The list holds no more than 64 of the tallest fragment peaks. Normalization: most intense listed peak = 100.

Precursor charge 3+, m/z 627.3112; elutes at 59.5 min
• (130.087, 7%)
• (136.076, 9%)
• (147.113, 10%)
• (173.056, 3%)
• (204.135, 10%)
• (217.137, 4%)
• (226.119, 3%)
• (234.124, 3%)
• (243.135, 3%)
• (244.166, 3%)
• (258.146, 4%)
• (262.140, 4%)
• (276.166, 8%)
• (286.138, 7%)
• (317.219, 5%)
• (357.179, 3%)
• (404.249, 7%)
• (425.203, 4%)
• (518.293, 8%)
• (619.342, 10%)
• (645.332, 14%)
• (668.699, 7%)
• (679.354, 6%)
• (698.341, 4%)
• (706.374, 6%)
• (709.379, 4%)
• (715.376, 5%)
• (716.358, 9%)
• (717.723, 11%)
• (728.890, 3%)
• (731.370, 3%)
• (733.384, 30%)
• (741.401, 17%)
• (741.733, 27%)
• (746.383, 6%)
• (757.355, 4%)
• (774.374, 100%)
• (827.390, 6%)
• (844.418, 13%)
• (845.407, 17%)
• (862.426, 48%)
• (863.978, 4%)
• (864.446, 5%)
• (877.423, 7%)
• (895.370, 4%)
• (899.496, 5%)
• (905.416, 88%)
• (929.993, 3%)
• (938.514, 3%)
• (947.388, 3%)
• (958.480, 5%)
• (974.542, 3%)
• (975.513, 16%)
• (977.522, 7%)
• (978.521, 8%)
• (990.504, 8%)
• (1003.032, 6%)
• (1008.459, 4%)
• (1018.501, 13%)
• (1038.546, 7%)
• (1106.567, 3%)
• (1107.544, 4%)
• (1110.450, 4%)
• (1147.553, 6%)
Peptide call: [+43.0058]-SLRSSAEMIENTNSLGK
ID confidence: 99%
Elemental formula: C75H130N24O30S | From protein: Zinc finger MYM-type protein 4 (ZMYM4, Q5VZL5) | Residues: 536-552 | Organism: Homo sapiens | Order not fixed by the main ion series: S1-A6
Assigned peaks: y1 (147.113), y2 (204.135), y3 (317.219), y4 (404.249), y5 (518.293), y6 (619.342), y7 (733.384), y8 (862.426), y9 (975.513), b6 (645.332), b7 (774.374), b8 (905.416), b9 (1018.501), b10 (1147.553), y1-NH3 (130.087), y7-H2O (715.376), y7-NH3 (716.358), y8-H2O (844.418), y8-NH3 (845.407), y9-NH3 (958.480), b2-H2O (226.119), b7-NH3 (757.355), a7 (746.383), a8 (877.423), a9 (990.504), internal-IE (243.135), internal-SLG (258.146), internal-IEN (357.179)

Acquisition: The origin of the sample is Homo sapiens. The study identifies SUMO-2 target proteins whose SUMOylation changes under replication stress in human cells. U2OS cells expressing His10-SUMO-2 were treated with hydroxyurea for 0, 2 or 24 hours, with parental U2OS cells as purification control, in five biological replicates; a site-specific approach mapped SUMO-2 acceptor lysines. Recorded for this sample: strain: U2OS; treatment: hydroxyurea; time: 2 h; extract: His10-SUMO-2 conjugate purification (denaturing). The proteins had been digested by trypsin. The fragments were produced by HCD.